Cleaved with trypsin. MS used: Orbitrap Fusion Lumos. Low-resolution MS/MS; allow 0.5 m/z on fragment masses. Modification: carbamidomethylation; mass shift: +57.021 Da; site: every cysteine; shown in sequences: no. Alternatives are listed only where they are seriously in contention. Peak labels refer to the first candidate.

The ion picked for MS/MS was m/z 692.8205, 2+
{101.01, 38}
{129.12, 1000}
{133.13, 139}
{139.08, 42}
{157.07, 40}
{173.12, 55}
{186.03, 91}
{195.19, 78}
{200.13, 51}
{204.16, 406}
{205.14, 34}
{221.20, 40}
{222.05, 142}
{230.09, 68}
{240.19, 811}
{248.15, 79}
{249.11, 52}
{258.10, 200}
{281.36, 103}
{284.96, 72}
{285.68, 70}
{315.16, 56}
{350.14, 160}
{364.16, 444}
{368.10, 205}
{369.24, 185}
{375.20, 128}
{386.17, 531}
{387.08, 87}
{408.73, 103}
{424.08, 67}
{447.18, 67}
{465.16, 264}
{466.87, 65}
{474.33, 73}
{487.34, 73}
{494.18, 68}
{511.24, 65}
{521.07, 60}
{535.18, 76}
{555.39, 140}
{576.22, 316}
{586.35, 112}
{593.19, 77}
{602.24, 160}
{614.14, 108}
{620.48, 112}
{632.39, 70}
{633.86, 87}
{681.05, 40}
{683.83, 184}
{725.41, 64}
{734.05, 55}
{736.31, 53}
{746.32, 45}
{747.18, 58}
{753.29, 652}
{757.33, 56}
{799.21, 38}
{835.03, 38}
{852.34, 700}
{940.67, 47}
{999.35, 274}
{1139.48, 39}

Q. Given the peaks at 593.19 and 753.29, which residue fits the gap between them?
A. Gap: 160.10 | Match: cysteine (C) with carbamidomethylation | Residue mass: 160.03

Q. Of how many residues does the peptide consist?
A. Its length is 11 residues.

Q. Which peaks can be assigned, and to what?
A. 204.16 -> y2; 364.16 -> y3; 465.16 -> y4; 593.19 -> y5; 753.29 -> y6; 852.34 -> y7; 999.35 -> y8; 258.10 -> b2; 386.17 -> b3; 632.39 -> b5; 129.12 -> y1-H2O; 186.03 -> y2-H2O; 447.18 -> y4-H2O; 576.22 -> y5-NH3; 736.31 -> y6-NH3; 555.39 -> y9-H2O(2+); 240.19 -> b2-H2O; 230.09 -> a2; 368.10 -> b3-H2O or y6-H2O(2+); 683.83 -> prec-H2O(2+); 387.08 -> b3 13C

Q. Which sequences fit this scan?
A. {"EKQFVCQTCGK": "almost certain, 99%"}

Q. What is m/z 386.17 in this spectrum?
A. mz=386.17; ion=b3; description=the first 3 residues (EKQ), charge 1+

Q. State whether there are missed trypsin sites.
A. 1 (after K2).